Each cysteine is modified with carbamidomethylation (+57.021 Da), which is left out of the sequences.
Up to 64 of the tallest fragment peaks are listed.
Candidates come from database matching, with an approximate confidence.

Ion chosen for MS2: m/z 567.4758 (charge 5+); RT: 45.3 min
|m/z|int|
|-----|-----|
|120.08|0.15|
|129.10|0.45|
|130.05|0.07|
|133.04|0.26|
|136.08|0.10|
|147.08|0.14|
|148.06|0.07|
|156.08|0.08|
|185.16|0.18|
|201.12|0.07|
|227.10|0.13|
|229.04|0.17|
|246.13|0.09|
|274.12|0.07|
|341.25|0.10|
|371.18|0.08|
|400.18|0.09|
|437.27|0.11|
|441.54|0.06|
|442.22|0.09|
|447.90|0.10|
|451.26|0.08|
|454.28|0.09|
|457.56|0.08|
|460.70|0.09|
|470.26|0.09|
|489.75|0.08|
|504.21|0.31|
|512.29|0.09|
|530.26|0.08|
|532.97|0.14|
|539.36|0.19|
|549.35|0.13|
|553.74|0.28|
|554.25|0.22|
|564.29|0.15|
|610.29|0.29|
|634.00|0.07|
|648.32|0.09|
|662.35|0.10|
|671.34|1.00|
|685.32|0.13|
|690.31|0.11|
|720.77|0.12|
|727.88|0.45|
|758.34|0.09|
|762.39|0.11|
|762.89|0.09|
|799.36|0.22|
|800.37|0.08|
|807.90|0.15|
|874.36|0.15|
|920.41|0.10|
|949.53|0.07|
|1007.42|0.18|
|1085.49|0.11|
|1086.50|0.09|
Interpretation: KKSPSEARQDVDLCLVSSCEYKHP (confidence 0.90)
Calculated mass: 2832.3535 Da
Bond coverage: 8 of 23
Species: Homo sapiens
Neutral mass: 2832.343 Da
Identified fragments:
mz,ion
129.10,b2++
133.04,imm(C(cam))
136.08,imm(Y)
246.13,int(LC-CO)
274.12,int(LC)
447.90,b12+++
460.70,y7++
504.21,y8++
553.74,y9++
564.29,b10++
610.29,y10++
662.35,b12-H2O++
671.34,b12++
690.31,y11++
727.88,b13++
807.90,b14++
1007.42,y8

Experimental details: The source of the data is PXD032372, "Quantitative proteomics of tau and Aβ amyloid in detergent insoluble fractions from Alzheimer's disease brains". This sample is of Homo sapiens origin. Conditions of this sample: material: frontal cortex; clinical group: Alzheimer's disease. The protein sample was treated with Lys-N for digestion. Data were collected with HCD fragmentation on Orbitrap Eclipse.